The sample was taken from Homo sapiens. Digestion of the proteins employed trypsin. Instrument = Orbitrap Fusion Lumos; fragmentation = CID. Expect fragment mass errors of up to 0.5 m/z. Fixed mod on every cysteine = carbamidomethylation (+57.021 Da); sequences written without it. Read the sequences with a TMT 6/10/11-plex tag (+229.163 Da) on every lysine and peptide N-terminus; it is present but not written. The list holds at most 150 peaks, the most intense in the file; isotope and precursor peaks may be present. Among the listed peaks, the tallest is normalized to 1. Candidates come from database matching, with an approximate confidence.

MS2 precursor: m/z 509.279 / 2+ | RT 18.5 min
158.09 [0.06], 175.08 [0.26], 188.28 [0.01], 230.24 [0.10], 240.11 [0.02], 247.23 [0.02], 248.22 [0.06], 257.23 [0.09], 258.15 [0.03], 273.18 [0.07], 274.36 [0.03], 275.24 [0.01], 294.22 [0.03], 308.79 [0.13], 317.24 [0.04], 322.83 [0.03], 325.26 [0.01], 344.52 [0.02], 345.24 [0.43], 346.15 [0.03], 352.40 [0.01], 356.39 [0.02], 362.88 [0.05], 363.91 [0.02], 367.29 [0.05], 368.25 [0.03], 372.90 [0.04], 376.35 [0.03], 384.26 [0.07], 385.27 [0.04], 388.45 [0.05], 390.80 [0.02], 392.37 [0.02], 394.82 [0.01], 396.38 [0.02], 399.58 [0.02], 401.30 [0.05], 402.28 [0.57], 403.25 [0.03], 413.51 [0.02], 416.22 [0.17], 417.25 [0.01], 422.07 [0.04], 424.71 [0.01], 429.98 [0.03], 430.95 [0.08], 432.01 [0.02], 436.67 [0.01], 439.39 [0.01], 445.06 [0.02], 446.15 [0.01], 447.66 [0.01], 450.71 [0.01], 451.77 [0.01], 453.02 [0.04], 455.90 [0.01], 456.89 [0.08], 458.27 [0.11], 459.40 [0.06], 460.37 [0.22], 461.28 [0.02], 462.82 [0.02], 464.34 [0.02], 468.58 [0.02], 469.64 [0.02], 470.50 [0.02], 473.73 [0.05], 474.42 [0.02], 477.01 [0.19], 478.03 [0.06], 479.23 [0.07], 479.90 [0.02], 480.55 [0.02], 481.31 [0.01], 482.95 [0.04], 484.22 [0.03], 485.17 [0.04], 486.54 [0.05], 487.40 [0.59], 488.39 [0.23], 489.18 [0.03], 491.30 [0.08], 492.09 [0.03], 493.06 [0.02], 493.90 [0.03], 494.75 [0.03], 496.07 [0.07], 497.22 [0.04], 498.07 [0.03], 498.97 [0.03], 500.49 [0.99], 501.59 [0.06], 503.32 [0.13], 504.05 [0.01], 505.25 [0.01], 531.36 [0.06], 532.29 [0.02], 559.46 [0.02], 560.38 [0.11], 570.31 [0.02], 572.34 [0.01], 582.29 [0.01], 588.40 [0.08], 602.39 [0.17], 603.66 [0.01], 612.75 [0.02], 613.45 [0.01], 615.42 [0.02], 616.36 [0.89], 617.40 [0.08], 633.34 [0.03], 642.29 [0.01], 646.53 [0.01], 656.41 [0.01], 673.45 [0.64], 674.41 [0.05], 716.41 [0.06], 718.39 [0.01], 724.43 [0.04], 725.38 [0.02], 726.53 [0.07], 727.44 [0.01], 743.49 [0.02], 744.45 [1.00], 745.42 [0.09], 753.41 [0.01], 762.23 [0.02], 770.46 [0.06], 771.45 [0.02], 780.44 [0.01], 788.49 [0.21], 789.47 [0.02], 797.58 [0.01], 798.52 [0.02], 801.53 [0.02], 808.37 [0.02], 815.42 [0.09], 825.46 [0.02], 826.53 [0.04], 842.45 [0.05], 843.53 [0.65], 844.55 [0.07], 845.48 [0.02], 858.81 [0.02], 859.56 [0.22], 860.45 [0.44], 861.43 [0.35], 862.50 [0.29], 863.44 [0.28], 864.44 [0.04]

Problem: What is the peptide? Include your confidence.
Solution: DAAEQVR, probability 99%

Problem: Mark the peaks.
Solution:
- 175.08: y1
- 402.28: y3
- 531.36: y4
- 602.39: y5
- 673.45: y6
- 345.24: b1
- 416.22: b2
- 487.40: b3
- 616.36: b4
- 744.45: b5
- 843.53: b6
- 384.26: y3-H2O
- 825.46: b6-H2O
- 826.53: b6-NH3
- 317.24: a1
- 257.23: y2-NH3 or y4-H2O++
- 500.49: parent-H2O++
- 403.25: y3 13C
- 417.25: b2 13C
- 488.39: b3 13C
- 532.29: y4 13C
- 617.40: b4 13C
- 674.41: y6 13C
- 745.42: b5 13C
- 844.55: b6 13C

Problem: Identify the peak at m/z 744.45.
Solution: The ion at m/z 744.45 is b5, corresponding to the first 5 residues (DAAEQ), charge 1+.

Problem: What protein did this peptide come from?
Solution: Ataxin-2 (ATXN2, Q99700), residues 904 to 910.